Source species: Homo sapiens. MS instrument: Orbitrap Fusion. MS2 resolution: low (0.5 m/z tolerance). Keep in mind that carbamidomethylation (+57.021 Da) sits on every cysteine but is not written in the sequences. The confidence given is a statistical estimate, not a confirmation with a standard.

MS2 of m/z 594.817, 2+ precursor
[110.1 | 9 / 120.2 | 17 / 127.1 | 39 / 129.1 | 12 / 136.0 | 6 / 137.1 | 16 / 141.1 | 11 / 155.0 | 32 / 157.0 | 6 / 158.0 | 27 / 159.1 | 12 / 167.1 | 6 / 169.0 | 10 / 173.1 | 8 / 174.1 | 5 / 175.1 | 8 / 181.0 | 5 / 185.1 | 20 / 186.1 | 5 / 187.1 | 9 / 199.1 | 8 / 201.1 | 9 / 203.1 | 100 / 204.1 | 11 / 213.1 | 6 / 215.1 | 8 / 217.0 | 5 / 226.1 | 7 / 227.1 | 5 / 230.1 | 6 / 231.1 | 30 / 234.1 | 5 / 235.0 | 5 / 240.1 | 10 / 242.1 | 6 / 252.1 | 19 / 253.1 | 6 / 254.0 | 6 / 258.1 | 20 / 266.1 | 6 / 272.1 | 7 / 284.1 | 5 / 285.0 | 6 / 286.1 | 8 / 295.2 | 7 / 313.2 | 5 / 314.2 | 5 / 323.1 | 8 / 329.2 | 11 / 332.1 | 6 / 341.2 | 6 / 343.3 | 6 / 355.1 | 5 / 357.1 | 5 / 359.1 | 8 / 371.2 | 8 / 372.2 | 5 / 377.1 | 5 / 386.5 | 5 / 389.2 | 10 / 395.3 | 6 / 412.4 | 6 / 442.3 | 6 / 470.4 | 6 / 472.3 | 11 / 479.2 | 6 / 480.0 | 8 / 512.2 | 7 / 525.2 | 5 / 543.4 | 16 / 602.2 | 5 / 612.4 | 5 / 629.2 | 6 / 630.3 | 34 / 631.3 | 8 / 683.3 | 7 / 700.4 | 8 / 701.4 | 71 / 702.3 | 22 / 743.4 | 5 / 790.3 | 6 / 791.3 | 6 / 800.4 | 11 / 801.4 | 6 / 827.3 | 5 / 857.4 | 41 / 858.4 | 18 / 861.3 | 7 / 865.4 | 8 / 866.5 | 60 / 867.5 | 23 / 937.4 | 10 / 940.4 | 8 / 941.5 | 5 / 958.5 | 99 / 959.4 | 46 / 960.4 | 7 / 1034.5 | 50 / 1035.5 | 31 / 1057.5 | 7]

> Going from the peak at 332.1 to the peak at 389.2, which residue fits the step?
It works out to 57.1, which fits glycine (G) (residue mass 57.0).

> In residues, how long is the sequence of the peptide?
The peptide has 12 residues.

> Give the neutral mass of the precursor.
With 1.00728 as the proton mass, (m/z − 1.00728) × 2 = 1187.619 Da.

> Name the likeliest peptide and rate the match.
{"MVTGVASALSSR[Label:13C(6)15N(4)]": 0.99}

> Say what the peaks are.
185.1: y1; 272.1: y2; 359.1: y3; 472.3: y4; 543.4: y5; 630.3: y6; 701.4: y7; 800.4: y8; 857.4: y9; 958.5: y10; 1057.5: y11; 231.1: b2; 332.1: b3; 389.2: b4; 167.1: y1-18; 341.2: y3-18; 525.2: y5-18; 612.4: y6-18; 683.3: y7-18; 940.4: y10-18; 213.1: b2-18; 314.2: b3-18; 371.2: b4-18; 203.1: a2; 631.3: y6 iso1; 702.3: y7 iso1; 801.4: y8 iso1; 858.4: y9 iso1; 959.4: y10 iso1

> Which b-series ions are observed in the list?
b2, b3 and b4.

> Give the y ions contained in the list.
y1, y2, y3, y4, y5, y6, y7, y8, y9, y10 and y11.

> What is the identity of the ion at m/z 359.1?
At m/z 359.1 the ion is y3, which denotes the last 3 residues (SSR), charge 1+.